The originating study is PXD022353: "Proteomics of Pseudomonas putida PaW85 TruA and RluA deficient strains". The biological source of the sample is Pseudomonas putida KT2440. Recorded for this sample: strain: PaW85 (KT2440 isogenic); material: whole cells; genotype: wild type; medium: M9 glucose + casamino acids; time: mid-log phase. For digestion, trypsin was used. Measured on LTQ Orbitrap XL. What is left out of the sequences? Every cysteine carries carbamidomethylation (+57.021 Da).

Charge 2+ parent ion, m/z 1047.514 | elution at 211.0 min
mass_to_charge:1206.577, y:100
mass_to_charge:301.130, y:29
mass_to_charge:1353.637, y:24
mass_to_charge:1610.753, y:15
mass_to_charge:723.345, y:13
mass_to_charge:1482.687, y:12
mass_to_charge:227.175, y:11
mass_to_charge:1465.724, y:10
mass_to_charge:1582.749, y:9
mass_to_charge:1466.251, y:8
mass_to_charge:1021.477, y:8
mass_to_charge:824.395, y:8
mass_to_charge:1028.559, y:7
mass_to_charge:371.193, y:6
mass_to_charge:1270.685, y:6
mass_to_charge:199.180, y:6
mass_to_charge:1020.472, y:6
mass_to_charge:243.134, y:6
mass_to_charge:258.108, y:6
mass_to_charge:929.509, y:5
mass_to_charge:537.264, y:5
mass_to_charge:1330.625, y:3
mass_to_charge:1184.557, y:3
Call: LLAGEGAEFPGDITWNFEK - 90%
PTMs: none | Explained intensity: 77% | Backbone bonds with an ion: 8 of 18 | Organism: Pseudomonas putida | Residues the ladder does not order: A3-E5, G6-A7, P10-I13, N16-K19
Ions assigned: y4 (537.264), y5 (723.345), y6 (824.395), y10 (1206.577), y11 (1353.637), y12 (1482.687), y14 (1610.753), b2 (227.175), a2 (199.180), int AGE (258.108), int WN (301.130), int LAGE (371.193)